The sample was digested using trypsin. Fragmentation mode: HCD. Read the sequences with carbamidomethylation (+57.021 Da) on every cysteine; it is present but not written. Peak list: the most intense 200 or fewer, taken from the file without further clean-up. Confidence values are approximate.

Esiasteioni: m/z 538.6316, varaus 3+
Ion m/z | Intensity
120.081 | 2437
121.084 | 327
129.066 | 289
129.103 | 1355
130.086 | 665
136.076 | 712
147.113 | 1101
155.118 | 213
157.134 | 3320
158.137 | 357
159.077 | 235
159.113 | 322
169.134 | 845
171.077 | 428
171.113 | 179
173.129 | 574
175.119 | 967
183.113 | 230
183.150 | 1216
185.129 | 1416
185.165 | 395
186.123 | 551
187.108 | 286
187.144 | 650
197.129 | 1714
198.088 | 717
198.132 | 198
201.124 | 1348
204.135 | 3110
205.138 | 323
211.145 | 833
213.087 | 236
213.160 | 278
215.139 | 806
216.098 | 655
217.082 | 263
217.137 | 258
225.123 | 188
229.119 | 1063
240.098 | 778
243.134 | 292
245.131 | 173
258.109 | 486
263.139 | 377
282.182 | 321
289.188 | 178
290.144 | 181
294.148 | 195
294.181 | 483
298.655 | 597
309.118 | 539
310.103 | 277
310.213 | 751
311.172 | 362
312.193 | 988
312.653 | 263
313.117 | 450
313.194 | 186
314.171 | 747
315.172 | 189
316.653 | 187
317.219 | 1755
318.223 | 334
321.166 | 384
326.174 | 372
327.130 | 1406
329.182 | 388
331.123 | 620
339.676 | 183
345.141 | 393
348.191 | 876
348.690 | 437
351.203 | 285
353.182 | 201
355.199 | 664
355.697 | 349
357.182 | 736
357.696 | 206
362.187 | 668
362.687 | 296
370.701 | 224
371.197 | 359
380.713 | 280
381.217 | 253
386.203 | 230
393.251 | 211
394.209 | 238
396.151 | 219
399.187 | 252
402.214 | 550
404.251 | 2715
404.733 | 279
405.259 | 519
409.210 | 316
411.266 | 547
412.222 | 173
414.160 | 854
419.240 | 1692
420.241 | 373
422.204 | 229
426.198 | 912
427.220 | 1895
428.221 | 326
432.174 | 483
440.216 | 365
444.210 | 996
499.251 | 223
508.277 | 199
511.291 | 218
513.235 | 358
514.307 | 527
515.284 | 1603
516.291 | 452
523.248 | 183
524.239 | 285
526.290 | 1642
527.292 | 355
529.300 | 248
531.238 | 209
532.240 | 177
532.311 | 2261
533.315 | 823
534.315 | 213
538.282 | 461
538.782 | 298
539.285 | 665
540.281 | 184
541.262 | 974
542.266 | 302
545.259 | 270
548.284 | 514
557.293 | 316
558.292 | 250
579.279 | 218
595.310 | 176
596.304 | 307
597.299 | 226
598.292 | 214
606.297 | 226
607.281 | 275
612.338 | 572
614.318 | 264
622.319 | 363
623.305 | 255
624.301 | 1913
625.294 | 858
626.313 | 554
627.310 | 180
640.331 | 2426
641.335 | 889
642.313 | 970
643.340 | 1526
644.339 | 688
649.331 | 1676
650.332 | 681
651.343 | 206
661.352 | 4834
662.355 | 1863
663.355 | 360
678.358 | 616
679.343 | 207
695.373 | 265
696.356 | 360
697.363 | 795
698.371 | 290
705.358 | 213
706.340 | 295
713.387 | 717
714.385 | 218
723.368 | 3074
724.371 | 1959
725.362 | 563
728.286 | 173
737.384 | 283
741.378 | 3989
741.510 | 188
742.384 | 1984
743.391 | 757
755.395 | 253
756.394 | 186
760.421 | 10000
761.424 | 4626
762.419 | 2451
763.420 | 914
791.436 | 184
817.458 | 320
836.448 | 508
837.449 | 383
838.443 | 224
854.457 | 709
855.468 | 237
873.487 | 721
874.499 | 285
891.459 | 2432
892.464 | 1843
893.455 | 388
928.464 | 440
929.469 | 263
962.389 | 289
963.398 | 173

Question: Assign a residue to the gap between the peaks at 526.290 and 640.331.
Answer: The interval measures 114.041 and matches asparagine (N), residue mass 114.043.

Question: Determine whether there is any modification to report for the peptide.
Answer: No, none.

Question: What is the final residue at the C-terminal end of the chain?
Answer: Lysine (K)

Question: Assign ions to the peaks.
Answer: y1-18 129.103 | y1-17 130.086 | y1 147.113 | y3^2 159.113 | a2 169.134 | LG internal 171.113 | SL-28 internal 173.129 | SL-18 internal 183.113 | PI-28 internal 183.150 | IV-28 internal 185.165 | y2-18 186.123 | y2-17 187.108 | IT-28 internal 187.144 | b2 197.129 | NT-18 internal 198.088 | b2+i 198.132 | SL internal 201.124 | y2 204.135 | y2+i 205.138 | PI internal 211.145 | IV internal 213.160 | IT internal 215.139 | NT internal 216.098 | TD internal 217.082 | VE internal 229.119 | EQ-18 internal 240.098 | EQ internal 258.109 | PIT-18 internal 294.181 | b3 310.213 | NTI-18 internal 311.172 | PIT internal 312.193 | TDN-18 internal 313.117 | PIT internal+i 313.194 | y3 317.219 | y3+i 318.223 | EQS-18 internal 327.130 | NTI internal 329.182 | TDN internal 331.123 | EQS internal 345.141 | y7^2 380.713 | y7^2+i 381.217 | QSLG internal 386.203 | b4-18 393.251 | y4 404.251 | PITD internal 427.220 | PITD internal+i 428.221 | TDNT internal 432.174 | ITDN internal 444.210 | b5-18 508.277 | y5-17 515.284 | y5-17+i 516.291 | b5 526.290 | b5+i 527.292 | y5 532.311 | y5+i 533.315 | y5+2i 534.315 | PITDN internal 541.262 | PITDN internal+i 542.266 | a6 612.338 | b6-18 622.319 | b6-17 623.305 | b6 640.331 | b6+i 641.335 | PITDNT internal 642.313 | y6-18 643.340 | y6-18+i 644.339 | y6 661.352 | y6+i 662.355 | y6+2i 663.355 | a7 713.387 | a7+i 714.385 | b7-18 723.368 | b7-18+i 724.371 | b7 741.378 | b7+i 742.384 | b7+2i 743.391 | y7 760.421 | y7+i 761.424 | b8-18 836.448 | b8-18+i 837.449 | b8 854.457 | b8+i 855.468

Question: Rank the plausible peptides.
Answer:
- VPITDNTIVEQSLGK (98%)
Probably co-isolated: AIELTEPFR [z=2] - y1 175.119 | b2 185.129 | b3 314.171 | y3 419.240 | y4 548.284 | y5 649.331 | y6 762.419 | y7 891.459